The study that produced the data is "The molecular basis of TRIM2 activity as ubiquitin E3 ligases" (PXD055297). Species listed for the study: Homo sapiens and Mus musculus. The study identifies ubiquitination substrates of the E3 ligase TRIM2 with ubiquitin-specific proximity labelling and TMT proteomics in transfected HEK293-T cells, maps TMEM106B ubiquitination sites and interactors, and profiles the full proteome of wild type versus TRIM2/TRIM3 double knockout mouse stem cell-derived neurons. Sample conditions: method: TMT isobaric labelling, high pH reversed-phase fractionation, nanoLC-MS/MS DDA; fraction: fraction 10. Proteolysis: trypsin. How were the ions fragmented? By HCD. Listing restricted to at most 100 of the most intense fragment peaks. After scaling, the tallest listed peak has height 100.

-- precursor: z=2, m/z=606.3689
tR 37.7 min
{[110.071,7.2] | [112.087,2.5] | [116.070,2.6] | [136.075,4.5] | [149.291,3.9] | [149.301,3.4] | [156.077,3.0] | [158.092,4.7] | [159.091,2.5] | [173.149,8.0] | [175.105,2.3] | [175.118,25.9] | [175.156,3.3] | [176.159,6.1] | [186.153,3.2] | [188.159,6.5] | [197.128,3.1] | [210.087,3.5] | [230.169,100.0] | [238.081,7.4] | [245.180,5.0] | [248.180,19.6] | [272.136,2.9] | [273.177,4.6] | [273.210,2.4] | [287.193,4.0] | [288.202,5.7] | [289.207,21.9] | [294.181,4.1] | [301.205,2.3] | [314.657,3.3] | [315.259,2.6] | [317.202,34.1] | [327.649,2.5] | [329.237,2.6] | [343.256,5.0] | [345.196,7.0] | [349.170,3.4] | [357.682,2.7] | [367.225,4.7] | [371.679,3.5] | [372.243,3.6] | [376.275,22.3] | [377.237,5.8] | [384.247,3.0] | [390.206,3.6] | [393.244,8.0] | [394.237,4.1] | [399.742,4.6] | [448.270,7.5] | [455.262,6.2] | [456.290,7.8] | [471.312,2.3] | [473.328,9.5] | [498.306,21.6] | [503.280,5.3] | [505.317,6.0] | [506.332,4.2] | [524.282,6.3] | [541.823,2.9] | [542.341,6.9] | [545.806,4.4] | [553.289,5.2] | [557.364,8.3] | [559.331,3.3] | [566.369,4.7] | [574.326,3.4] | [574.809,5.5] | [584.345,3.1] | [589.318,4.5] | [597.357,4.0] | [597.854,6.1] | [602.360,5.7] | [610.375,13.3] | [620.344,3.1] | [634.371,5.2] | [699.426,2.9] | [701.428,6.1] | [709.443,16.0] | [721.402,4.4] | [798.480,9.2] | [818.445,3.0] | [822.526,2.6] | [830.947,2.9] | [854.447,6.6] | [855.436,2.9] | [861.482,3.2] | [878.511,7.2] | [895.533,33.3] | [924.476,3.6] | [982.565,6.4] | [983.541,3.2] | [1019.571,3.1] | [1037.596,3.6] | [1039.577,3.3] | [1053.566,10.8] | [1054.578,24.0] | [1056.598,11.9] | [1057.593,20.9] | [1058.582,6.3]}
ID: [TMT6plex]-SPPVVITNR, 0.99
Modifications: a TMT 6/10/11-plex tag on the N-terminus
Formula: C51[13C]4H95N14[15N]O15
Protein's organism: Mus musculus
Measured neutral mass: 1210.723 Da
Order not shown by the fragments: T7-N8
Interpreted peaks:
  230.169 cleaved tag
  317.202 b1
  895.533 y8
  175.118 y1
  289.207 a1
  709.443 b5
  610.375 b4
  798.480 y7
  448.270 y8^2
  878.511 y8-NH3
  597.854 parent-NH3^2
  701.428 y6
  602.360 y5
  158.092 y1-NH3
  399.742 y7^2
  506.332 PPVVI internal
  294.181 PPV internal
  597.357 parent-H2O^2
  390.206 y3
  584.345 y5-H2O
  272.136 y2-NH3
  822.526 b6
  112.087 imm. R-NH3